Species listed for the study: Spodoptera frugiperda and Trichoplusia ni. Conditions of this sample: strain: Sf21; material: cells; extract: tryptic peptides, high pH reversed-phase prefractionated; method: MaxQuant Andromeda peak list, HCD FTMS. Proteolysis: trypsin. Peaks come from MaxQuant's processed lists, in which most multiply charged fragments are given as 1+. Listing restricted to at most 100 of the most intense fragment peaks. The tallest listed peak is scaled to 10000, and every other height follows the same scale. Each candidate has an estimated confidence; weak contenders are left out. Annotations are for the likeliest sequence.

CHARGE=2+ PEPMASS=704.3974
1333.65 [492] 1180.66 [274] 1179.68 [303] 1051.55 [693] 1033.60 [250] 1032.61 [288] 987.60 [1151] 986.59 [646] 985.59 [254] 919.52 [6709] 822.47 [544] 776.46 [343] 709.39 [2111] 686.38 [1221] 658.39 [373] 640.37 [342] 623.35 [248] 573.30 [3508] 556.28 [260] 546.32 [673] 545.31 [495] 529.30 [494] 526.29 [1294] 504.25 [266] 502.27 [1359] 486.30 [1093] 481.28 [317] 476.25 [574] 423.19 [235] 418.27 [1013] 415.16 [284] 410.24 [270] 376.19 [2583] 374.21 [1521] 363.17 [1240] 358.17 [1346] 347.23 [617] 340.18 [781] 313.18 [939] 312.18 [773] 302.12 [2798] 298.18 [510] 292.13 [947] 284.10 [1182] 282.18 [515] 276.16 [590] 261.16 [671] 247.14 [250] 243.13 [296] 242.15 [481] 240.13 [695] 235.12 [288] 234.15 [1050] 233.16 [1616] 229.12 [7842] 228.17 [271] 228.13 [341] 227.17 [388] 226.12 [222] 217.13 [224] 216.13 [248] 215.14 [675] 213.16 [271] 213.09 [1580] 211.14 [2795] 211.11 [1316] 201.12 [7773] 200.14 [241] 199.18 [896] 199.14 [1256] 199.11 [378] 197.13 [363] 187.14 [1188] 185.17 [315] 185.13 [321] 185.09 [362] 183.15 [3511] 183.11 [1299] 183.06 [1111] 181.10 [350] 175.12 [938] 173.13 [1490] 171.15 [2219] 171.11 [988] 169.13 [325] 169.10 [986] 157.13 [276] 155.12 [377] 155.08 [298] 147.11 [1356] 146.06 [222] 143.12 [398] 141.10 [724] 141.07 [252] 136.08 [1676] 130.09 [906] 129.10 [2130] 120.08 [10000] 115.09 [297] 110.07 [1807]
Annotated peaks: {"y1 +K": 147.11, "y2 +S": 234.15, "y3 +I": 347.23, "y4 +A": 418.27, "y5 +Q": 546.32, "y6 +Y": 709.39, "y7 +I": 822.47, "y8 +P": 919.52, "y9 +L": 1032.61, "y10 +F": 1179.68, "b2 +EV": 229.12, "b3 +F": 376.19, "y1-H2O": 129.10, "y1-NH3": 130.09, "y2-H2O": 216.13, "y5-NH3": 529.30, "b2-H2O": 211.11, "b3-H2O": 358.17, "a2": 201.12, "int AI-CO": 157.13, "int LP-CO": 183.15, "int AI": 185.13, "int LP": 211.14, "int FL-CO": 233.16, "int VF": 247.14, "int FL": 261.16, "int YQ": 292.13, "int QAI": 313.18, "int YQA": 363.17, "int PIY": 374.21, "int IYQA": 476.25, "int PIYQ": 502.27, "int PIYQA": 573.30, "int PIYQAI": 686.38, "imm F": 120.08, "imm Y": 136.08}
Best candidate: EVFLPIYQAISK
Assignment confidence: secure
Modified residues: none; Chemical formula: C68H106N14O18; Monoisotopic mass: 1406.7810 Da; Precursor error: -0.5 ppm; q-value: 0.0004; Measured neutral mass: 1406.780 Da; Termini: one end was not made by the enzyme